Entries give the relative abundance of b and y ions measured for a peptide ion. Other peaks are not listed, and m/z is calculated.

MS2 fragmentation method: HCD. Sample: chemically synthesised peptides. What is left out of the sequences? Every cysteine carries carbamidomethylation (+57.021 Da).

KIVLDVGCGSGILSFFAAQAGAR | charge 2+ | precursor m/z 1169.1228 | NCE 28
175.119(39.50) = y1,
303.178(27.86) = y3,
341.255(28.81) = b3,
374.215(21.14) = y4,
454.339(47.51) = b4,
502.273(32.42) = y5,
569.366(87.70) = b5,
573.310(33.86) = y6,
644.347(41.60) = y7,
668.434(78.03) = b6,
725.456(24.61) = b7,
791.416(33.54) = y8,
885.486(28.10) = b8,
938.484(42.80) = y9,
1025.516(74.07) = y10,
1029.540(28.00) = b10,
1138.600(100.00) = y11,
1199.645(30.44) = b12,
1452.759(37.23) = y15,
1669.812(20.54) = y17

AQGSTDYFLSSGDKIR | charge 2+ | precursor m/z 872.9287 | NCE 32
175.119(44.87) = y1,
200.103(54.59) = b2,
257.124(24.07) = b3,
288.203(9.77) = y2,
344.156(5.84) = b4,
416.298(41.89) = y3,
438.251(5.61) = y8++,
511.785(6.23) = y9++,
560.231(9.80) = b6,
588.346(13.87) = y5,
593.317(7.67) = y10++,
675.378(31.49) = y6,
762.410(100.00) = y7,
773.381(23.78) = y14++,
837.410(13.55) = y15++,
870.363(6.70) = b8,
875.495(86.82) = y8,
983.447(9.07) = b9,
1022.563(74.90) = y9,
1185.626(55.32) = y10,
1300.653(39.99) = y11,
1401.701(22.45) = y12,
1488.733(7.85) = y13,
1545.754(43.63) = y14

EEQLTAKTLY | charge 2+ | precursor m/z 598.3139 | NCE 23
182.081(99.51) = y1,
259.092(18.10) = b2,
295.165(22.92) = y2,
387.151(30.74) = b3,
396.213(4.72) = y3,
451.235(8.66) = b8++,
469.271(26.20) = y8++,
500.235(15.93) = b4,
507.777(17.60) = b9++,
524.308(27.17) = y4,
533.793(3.70) = y9++,
595.345(53.42) = y5,
601.283(10.57) = b5,
672.320(6.60) = b6,
696.393(100.00) = y6,
800.415(3.20) = b7,
809.477(48.75) = y7,
901.463(29.98) = b8,
937.535(23.84) = y8,
1014.547(50.49) = b9

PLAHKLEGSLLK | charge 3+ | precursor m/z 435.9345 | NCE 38
147.113(100.00) = y1,
187.144(4.67) = y3++,
210.124(2.45) = b4++,
211.144(36.89) = b2,
260.197(45.17) = y2,
274.171(12.51) = b5++,
282.181(16.48) = b3,
330.713(3.71) = b6++,
373.281(7.92) = y3,
419.240(19.57) = b4,
444.282(3.50) = y8++,
460.313(6.16) = y4,
512.811(33.94) = y9++,
517.334(25.34) = y5,
523.803(2.79) = b10++,
547.335(8.12) = b5,
548.330(8.49) = y10++,
604.872(2.62) = y11++,
646.377(26.66) = y6,
660.419(5.54) = b6,
759.461(38.75) = y7,
789.462(3.96) = b7,
887.556(26.88) = y8

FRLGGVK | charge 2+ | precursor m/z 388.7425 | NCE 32
147.113(66.11) = y1,
246.181(4.35) = y2,
266.156(0.92) = b5++,
303.203(1.76) = y3,
304.177(10.46) = b2,
315.208(1.37) = y6++,
360.224(4.64) = y4,
417.261(1.45) = b3,
473.308(9.78) = y5,
474.282(4.35) = b4,
531.304(100.00) = b5,
629.409(2.99) = y6,
630.372(52.49) = b6

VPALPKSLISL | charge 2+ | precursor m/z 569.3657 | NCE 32
132.102(21.42) = y1,
197.128(26.34) = b2,
219.134(85.11) = y2,
268.166(34.13) = b3,
332.218(4.03) = y3,
379.245(3.67) = y7++,
381.250(24.15) = b4,
403.760(3.72) = b8++,
435.787(2.32) = y8++,
460.302(2.42) = b9++,
478.302(1.29) = b5,
503.818(3.20) = b10++,
519.832(84.67) = y10++,
532.334(1.04) = y5,
606.397(2.51) = b6,
660.429(2.78) = y6,
693.429(2.99) = b7,
757.482(100.00) = y7,
806.513(20.09) = b8,
870.566(19.53) = y8,
919.598(26.05) = b9,
941.603(26.25) = y9,
1006.630(4.82) = b10,
1038.656(10.44) = y10

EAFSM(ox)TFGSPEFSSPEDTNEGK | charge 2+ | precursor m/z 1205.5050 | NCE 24
147.113(0.76) = y1,
204.134(7.95) = y2,
333.177(4.70) = y3,
348.155(1.21) = b3,
435.187(0.96) = b4,
447.220(6.46) = y4,
548.267(8.92) = y5,
582.223(6.34) = b5,
663.294(9.21) = y6,
683.271(9.30) = b6,
792.337(0.82) = y7,
830.339(11.00) = b7,
887.360(5.79) = b8,
889.390(52.88) = y8,
914.897(1.01) = y17++,
974.392(24.10) = b9,
976.422(29.74) = y9,
988.415(4.13) = y18++,
1031.931(14.93) = y19++,
1063.454(26.42) = y10,
1105.465(9.74) = y20++,
1200.488(5.58) = b11,
1210.522(20.43) = y11,
1339.565(2.40) = y12,
1347.556(4.89) = b12,
1434.588(4.95) = b13,
1436.618(100.00) = y13,
1521.620(7.37) = b14,
1523.650(17.68) = y14,
1580.671(42.31) = y15,
1727.740(12.90) = y16,
1747.716(2.15) = b16,
1828.787(9.62) = y17